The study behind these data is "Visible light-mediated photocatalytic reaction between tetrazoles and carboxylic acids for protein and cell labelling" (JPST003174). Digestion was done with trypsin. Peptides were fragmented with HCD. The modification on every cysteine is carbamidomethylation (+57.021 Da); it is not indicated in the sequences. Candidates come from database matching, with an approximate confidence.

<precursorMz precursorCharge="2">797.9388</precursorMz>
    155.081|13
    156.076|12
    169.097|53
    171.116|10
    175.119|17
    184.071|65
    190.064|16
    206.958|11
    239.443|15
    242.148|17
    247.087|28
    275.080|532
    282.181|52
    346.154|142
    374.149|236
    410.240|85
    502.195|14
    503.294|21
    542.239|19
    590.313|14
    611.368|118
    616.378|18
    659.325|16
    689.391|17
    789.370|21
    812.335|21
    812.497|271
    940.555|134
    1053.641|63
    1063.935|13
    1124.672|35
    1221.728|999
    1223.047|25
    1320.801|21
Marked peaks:
internal PA 169.097
y1 175.119
a2 190.064
internal IQ 242.148
a3 247.087
b3 275.080
internal PAI 282.181
a4 346.154
b4 374.149
internal PAIQ 410.240
y5 503.294
b6 542.239
y12^2 611.368
y6 616.378
y8 812.497
y9 940.555
y10 1053.641
y11 1124.672
y12 1221.728
y13 1320.801
Shortlist:
1. GCGVPAIQPVLSGLAR [high]
Calculated mass: 1593.8661 Da | Precursor mass error: -1.9 ppm | Matched intensity: 92% | Bond coverage: 9 of 15 | Measured neutral mass: 1593.863 Da